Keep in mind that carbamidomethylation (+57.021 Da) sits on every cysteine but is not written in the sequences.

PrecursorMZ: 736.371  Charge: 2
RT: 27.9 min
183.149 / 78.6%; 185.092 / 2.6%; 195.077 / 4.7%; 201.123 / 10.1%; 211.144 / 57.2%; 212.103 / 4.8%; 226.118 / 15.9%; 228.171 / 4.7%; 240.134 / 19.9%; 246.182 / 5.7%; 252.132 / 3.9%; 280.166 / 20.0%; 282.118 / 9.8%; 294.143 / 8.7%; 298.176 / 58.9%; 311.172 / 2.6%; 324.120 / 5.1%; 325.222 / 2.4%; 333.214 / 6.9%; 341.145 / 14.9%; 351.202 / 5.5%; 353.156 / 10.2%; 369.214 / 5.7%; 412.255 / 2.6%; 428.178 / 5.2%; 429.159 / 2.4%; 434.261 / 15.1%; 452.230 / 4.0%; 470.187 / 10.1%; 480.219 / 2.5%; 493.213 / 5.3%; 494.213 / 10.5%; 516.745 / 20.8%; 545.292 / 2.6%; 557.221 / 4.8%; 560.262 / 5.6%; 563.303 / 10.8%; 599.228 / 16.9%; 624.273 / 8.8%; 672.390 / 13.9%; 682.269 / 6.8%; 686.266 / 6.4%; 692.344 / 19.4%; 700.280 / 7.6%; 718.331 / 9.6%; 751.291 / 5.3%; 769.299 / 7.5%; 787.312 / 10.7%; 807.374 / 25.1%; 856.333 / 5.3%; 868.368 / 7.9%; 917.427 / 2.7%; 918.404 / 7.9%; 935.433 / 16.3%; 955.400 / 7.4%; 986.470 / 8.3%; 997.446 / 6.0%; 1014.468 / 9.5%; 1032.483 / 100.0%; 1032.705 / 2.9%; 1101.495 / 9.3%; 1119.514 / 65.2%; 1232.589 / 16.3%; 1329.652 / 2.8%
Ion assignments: 246.18 = y2 | 333.21 = y3 | 434.26 = y4 | 563.30 = y5 | 692.34 = y6 | 807.37 = y7 | 935.43 = y8 | 1032.48 = y9 | 516.75 = y9^2 | 1119.51 = y10 | 560.26 = y10^2 | 1232.59 = y11 | 1329.65 = y12 | 240.13 = b3 | 228.17 = y2-H2O | 545.29 = y5-H2O | 917.43 = y8-H2O | 918.40 = y8-NH3 | 1014.47 = y9-H2O | 1101.50 = y10-H2O | 183.15 = PL-CO internal | 185.09 = SP internal | 201.12 = LS internal | 211.14 = PL internal | 226.12 = PQ internal | 280.17 = PLS-H2O internal | 298.18 = PLS internal | 341.15 = PQD internal | 369.21 = APLS internal | 428.18 = SPQD internal | 470.19 = PQDE internal | 599.23 = PQDEE internal | 700.28 = PQDEET internal
Leading candidate: AAPLSPQDEETSVK
How sure: 0.99
Mods: none
Molecular formula: C62H102N16O25
Backbone bonds with an ion: 11 of 13
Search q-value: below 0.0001
Protein: Uncharacterized protein (LMXM_36_1290, E9ASP8)
Position in protein: 90-103
Species: Leishmania mexicana
Residues the ladder does not order: V13-K14

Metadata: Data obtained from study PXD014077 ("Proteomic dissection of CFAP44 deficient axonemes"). The sample analysed here came from Leishmania mexicana MHOM/GT/2001/U1103. Experimental condition: strain: MHOM/GT/2001/U1103 Cas9 T7; material: flagellar skeletons (axonemes) of promastigotes; genotype: parental (Cas9 T7); extract: detergent- and salt-insoluble flagellar skeleton fraction. Peptides were produced with trypsin as the protease. The mass spectrometer used was Q Exactive, with HCD as the fragmentation method.